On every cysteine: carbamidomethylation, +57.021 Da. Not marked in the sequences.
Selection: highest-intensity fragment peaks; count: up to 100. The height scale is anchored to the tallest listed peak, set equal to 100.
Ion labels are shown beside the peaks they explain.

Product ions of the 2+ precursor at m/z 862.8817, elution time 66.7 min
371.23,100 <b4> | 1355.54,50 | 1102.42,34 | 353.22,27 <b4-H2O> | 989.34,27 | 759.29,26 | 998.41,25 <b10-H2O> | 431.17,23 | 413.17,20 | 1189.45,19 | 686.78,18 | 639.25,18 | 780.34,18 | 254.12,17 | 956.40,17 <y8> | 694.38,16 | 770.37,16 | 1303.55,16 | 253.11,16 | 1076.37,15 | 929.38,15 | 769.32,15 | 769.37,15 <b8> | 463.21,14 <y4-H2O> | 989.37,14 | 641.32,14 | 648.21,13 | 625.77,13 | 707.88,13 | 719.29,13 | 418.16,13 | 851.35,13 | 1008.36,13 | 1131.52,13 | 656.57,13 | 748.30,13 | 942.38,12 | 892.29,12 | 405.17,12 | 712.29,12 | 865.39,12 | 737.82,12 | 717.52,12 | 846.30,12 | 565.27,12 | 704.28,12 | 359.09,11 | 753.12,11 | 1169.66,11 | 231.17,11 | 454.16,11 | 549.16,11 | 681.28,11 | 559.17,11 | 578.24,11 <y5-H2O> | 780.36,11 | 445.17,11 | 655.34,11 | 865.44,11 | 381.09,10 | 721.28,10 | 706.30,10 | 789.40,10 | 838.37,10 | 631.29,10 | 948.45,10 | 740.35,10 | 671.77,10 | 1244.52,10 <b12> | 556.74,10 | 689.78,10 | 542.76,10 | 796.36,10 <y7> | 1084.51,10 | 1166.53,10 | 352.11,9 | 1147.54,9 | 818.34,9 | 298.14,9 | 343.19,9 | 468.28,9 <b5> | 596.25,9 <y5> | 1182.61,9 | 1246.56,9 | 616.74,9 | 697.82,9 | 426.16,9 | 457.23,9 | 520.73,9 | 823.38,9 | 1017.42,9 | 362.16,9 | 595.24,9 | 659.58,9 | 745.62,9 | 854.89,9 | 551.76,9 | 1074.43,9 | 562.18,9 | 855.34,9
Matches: {"AVISPDGECSIDDLSF": 0.85}
PTMs: only the fixed ones
Matched intensity: 18%
Bond coverage: 6 of 15
Precursor neutral mass: 1723.749 Da
Cleavage: one end was not made by the enzyme
Stretches of unproven order: A1-S4, D6-E8, S10-I11, D13-F16

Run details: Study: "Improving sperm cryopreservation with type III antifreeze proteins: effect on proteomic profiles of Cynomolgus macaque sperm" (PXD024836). Experimental condition: organism: Macaca fascicularis; material: sperm. Digestion protease: trypsin. Measurements were performed with timsTOF Pro as the instrument.